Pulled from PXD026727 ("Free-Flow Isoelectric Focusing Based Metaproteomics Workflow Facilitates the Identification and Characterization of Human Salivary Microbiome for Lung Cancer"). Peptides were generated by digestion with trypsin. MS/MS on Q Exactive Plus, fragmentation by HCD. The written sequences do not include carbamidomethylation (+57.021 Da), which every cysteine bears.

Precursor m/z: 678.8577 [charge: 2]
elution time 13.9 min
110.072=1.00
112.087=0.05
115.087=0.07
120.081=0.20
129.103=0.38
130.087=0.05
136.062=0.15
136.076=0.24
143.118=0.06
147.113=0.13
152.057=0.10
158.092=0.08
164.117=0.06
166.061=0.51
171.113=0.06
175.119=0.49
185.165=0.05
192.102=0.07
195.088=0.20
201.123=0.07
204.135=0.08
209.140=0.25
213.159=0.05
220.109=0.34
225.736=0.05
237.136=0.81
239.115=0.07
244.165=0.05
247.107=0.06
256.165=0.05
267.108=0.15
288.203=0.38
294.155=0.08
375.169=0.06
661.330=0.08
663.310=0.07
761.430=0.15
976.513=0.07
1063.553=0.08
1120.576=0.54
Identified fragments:
imm(H)	110.072
imm(R-NH3)	112.087
imm(Y)	136.076
y1-NH3	158.092
y1	175.119
internal IV-CO	185.165
internal HG	195.088
a2	209.140
internal IV	213.159
b2	237.136
b3	294.155
internal NPY	375.169
y6	761.430
y8	976.513
y9	1063.553
y10	1120.576
Interpretation: VHGSTNPYNIVR, probability 90%
Modified residues: none
Elemental formula: C59H93N19O18
Calculated mass: 1355.6946 Da
Error: +4.6 ppm
Cleavages seen: 5 of 11
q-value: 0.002
Measured neutral mass: 1355.701 Da
Order not shown by the fragments: V1-H2, T5-N6, P7-V11